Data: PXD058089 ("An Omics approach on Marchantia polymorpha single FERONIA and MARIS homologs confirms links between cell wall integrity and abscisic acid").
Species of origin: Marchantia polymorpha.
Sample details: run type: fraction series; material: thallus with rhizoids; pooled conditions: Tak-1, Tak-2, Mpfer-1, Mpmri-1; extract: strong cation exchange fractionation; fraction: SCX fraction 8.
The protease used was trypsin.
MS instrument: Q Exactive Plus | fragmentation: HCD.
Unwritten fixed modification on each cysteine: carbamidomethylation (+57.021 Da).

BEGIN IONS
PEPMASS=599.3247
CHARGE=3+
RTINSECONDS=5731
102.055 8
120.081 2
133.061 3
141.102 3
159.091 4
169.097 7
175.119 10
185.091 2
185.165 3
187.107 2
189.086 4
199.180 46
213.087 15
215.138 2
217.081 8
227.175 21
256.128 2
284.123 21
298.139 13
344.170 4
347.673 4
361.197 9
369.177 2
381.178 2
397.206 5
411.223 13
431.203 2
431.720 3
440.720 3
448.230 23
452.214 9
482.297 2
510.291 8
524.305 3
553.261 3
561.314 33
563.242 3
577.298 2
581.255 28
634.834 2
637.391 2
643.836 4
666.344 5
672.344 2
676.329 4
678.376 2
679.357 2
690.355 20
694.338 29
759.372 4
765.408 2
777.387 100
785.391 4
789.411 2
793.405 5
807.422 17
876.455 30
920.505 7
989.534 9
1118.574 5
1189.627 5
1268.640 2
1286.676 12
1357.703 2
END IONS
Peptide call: ILPDAPAELVSELSWR (prob. 0.99)
PTMs: none; Monoisotopic mass: 1794.9516 Da; Mass error: +0.4 ppm; Bond coverage: 13 of 15; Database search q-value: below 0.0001; Neutral mass: 1794.952 Da
What each peak is: immonium E 102.055, int(AP-CO) 141.102, immonium W 159.091, int(AP) 169.097, y1+ 175.119, int(PD-CO) 185.091, int(VS) 187.107, int(SE-CO) 189.086, a2+ 199.180, int(PD) 213.087, int(SE) 217.081, b2+ 227.175, int(PDA) 284.123, int(PAE) 298.139, y2-NH3+ 344.170, y2+ 361.197, int(APAE) 369.177, int(PDAP) 381.178, int(LPDA) 397.206, int(PAEL) 411.223, y3-NH3+ 431.203, y3+ 448.230, int(PDAPA) 452.214, a5+ 482.297, b5+ 510.291, y4+ 561.314, int(PDAPAE) 581.255, y11-H2O++ 634.834, y11++ 643.836, y5-H2O+ 672.344, b7+ 678.376, y12++ 679.357, y5+ 690.355, y6-H2O+ 759.372, y6+ 777.387, y14++ 785.391, b8-H2O+ 789.411, b8+ 807.422, y7+ 876.455, b9+ 920.505, y8+ 989.534, y9+ 1118.574, y10+ 1189.627, y11+ 1286.676, y12+ 1357.703